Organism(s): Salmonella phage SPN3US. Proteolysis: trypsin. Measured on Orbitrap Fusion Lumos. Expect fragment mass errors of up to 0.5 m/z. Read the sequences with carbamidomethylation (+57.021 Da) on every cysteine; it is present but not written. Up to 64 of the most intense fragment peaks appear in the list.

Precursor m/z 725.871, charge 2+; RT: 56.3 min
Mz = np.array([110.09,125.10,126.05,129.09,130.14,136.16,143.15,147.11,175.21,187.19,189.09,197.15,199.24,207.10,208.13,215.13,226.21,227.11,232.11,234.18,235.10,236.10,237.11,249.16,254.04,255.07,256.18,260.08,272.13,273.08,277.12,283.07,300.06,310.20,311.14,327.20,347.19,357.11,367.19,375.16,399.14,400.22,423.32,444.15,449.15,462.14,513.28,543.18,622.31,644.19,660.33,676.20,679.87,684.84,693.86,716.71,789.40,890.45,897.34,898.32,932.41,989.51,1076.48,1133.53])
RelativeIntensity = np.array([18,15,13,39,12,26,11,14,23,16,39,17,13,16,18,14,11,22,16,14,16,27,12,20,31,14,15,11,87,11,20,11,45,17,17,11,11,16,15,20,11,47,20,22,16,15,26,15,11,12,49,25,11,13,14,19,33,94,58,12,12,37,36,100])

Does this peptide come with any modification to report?
Reportable modification: yes; acetylation on the N-terminus and oxidation on M1.

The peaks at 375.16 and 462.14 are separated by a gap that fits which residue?
Observed 86.98, residue mass 87.03, matched to serine (S).

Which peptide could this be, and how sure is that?
(+42.01)-M(+15.99)QGSVTEFLKPR 0.99

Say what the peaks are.
ion	m/z
y1	175.21
y2	272.13
y3	400.22
y4	513.28
y5	660.33
y6	789.40
y7	890.45
y8	989.51
y9	1076.48
y10	1133.53
b3	375.16
b4	462.14
y2-H2O	254.04
b2-H2O	300.06
b3-H2O	357.11
b4-H2O	444.15
b5-H2O	543.18
b6-H2O	644.19
p-H2O++	716.71

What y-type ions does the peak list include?
y1, y2, y3, y4, y5, y6, y7, y8, y9 and y10.

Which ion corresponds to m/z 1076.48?
What appears at m/z 1076.48 is y9, namely the last 9 residues (SVTEFLKPR), charge 1+.